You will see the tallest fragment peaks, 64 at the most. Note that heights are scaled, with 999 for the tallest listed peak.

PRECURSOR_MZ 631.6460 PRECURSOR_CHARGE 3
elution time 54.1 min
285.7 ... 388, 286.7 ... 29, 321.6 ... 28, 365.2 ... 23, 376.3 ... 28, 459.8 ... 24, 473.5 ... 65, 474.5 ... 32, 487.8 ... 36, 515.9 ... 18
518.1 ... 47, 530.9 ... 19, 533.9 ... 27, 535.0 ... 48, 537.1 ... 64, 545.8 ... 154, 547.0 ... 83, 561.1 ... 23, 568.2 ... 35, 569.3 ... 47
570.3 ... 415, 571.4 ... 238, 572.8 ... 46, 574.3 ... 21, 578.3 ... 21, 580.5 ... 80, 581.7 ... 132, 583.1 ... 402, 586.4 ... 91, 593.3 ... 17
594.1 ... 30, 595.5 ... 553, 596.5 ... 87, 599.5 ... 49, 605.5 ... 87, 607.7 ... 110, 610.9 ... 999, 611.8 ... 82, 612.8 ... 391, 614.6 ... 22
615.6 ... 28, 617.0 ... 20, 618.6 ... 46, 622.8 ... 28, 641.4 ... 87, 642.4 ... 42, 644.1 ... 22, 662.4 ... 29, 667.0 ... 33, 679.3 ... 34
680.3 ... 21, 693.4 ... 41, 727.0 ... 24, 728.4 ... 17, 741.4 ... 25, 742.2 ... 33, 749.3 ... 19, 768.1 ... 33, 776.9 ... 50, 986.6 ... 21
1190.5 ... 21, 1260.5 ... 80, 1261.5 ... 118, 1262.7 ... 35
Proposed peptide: [TMT6plex]-MAEAASGAGDVTLEGER
Probability correct: 0.85
Modifications: a TMT 6/10/11-plex tag on the N-terminus; Share of listed intensity explained: 17%; From protein: Anoctamin-8 (Ano8, Q6PB70); Taxon: Mus musculus
Fragment matches: b10++ = 545.8, y5-NH3 or b11-H2O++ = 586.4, b11++ = 595.5, y14++ = 667.0, y12 = 1190.5, y13 = 1261.5, y13 iso1 = 1262.7

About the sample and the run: The sample comes from Mus musculus. Conditions of this sample: material: striatum; treatment: L-DOPA; extract: phosphopeptide enrichment (Fe-NTA). Digestion: trypsin. Instrument and fragmentation method: Orbitrap Fusion, CID. Low-resolution MS/MS; allow 0.5 m/z on fragment masses.